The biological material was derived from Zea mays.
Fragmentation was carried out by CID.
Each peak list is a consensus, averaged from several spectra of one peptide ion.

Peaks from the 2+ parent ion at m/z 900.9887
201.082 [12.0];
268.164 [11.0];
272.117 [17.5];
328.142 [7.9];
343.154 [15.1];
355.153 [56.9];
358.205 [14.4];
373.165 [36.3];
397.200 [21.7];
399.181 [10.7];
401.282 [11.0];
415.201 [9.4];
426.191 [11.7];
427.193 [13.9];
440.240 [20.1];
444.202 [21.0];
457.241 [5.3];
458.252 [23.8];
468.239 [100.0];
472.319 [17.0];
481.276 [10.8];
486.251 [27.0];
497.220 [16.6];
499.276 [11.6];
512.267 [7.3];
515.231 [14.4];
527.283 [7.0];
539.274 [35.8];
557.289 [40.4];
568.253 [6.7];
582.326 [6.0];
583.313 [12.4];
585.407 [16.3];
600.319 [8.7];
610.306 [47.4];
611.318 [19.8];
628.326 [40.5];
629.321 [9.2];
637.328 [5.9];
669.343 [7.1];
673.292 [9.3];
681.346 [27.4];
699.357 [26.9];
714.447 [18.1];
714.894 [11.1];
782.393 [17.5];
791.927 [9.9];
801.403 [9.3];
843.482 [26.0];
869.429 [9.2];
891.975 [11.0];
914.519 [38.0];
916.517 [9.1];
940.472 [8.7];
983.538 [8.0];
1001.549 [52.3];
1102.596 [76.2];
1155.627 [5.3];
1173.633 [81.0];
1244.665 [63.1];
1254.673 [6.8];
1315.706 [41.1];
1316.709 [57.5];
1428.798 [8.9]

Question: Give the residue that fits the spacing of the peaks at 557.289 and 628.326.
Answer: The residue mass of alanine (A) is 71.037, which matches the gap of 71.037.

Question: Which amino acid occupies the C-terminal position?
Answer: Arginine (R)

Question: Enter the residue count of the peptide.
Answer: 18 residues.

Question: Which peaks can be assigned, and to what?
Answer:
401.282 y3 +LLR
472.319 y4 +A
585.407 y5 +I
714.447 y6 +E
843.482 y7 +E
914.519 y8 +A
1001.549 y9 +S
1102.596 y10 +T
1173.633 y11 +A
1244.665 y12 +A
1315.706 y13 +A
1428.798 y14 +I
714.894 y14++
201.082 b2 +AE
272.117 b3 +A
373.165 b4 +T
486.251 b5 +I
557.289 b6 +A
628.326 b7 +A
699.357 b8 +A
983.538 y9-H2O
1155.627 y11-H2O
791.927 y16-H2O++
355.153 b4-H2O
468.239 b5-H2O
539.274 b6-H2O
610.306 b7-H2O
681.346 b8-H2O
782.393 b9-H2O
869.429 b10-H2O
940.472 b11-H2O
458.252 a5
600.319 a7
891.975 precursor-H2O++
611.318 b7-H2O 13C
629.321 b7 13C
1316.709 y13 13C

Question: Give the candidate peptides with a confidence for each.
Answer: AEATIAAATSAEEIALLR (secure, 99%)

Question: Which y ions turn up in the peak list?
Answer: y3, y4, y5, y6, y7, y8, y9, y10, y11, y12, y13 and y14.

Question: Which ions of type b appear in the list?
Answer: b2, b3, b4, b5, b6, b7 and b8.

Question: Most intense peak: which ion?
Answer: m/z: 468.239 | Ion: b5-H2O | Description: the first 5 residues (AEATI), charge 1+ after loss of water

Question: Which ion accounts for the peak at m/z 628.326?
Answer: The peak at m/z 628.326 comes from b7, that is, the first 7 residues (AEATIAA), charge 1+.